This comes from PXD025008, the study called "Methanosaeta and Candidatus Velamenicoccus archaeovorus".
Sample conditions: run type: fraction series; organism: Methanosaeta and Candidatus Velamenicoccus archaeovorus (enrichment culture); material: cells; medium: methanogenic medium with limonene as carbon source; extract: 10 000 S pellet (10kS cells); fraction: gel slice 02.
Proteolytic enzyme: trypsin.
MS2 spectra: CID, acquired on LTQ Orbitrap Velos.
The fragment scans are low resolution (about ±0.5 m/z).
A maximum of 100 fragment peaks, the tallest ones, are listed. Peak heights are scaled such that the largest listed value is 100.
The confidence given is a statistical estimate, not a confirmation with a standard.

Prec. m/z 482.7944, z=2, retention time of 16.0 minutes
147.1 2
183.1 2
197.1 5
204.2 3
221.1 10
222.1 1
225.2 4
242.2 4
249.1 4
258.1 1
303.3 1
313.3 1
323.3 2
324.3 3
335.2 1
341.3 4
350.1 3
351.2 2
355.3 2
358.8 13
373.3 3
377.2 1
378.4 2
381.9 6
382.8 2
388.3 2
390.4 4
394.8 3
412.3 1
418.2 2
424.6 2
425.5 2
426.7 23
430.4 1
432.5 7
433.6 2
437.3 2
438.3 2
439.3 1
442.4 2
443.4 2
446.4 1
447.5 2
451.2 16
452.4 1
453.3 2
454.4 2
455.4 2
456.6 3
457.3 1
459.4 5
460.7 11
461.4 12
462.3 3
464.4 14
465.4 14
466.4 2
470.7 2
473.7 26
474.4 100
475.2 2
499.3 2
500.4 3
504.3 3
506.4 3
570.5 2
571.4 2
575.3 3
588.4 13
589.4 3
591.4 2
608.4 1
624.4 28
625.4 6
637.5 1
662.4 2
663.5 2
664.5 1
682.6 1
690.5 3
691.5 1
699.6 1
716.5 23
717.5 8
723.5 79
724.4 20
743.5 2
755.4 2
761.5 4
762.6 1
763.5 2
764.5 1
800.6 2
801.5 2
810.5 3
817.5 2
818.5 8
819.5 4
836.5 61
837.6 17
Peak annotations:
204.2	y2 +GK
390.4	y4 +SV
461.4	y5 +A
624.4	y6 +Y
723.5	y7 +V
836.5	y8 +I
242.2	b2 +KI
341.3	b3 +V
504.3	b4 +Y
575.3	b5 +A
662.4	b6 +S
761.5	b7 +V
818.5	b8 +G
373.3	y4-NH3
225.2	b2-NH3
324.3	b3-NH3
473.7	precursor-H2O(2+)
462.3	y5 isotope
625.4	y6 isotope
724.4	y7 isotope
762.6	b7 isotope
837.6	y8 isotope
Likeliest peptide: KIVYASVGK (near certain)
Mods: none
Precursor mass error: -1.1 ppm
Intensity explained: 43%
Precursor neutral mass: 963.574 Da